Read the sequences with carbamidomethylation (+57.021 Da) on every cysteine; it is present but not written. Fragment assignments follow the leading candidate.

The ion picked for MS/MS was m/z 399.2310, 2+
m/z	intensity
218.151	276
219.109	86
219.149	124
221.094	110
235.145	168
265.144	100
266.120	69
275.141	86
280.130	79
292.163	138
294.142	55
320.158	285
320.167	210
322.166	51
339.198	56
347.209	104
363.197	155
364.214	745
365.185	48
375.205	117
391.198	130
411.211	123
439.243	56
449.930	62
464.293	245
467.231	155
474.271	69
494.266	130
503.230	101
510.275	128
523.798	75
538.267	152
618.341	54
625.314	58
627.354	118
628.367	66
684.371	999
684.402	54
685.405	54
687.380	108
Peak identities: 218.15 y2; 320.16 internal-GYV; 347.21 y3-H2O; 464.29 y4; 467.23 internal-GYVF; 627.35 y5; 684.37 y6
Candidate sequences:
1. IGYVFAK (probable)
Mods: none
Formula: C40H60N8O9
Theoretical neutral mass: 796.4483 Da
Precursor error: -1.1 ppm
Explained intensity: 36%
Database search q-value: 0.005
Source protein: Phosphate acyltransferase (plsX, Q57DX5)
Protein positions: 264-270
Species: Brucella abortus
Residues the ladder does not order: V4-F5, A6-K7

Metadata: Taxon: Brucella abortus. Sample conditions: material: cell lysate; extract: Strep-tag affinity pull-down of MpcA (MagStrep XT beads). Proteins were digested with trypsin. Measurements were performed with timsTOF Pro as the instrument.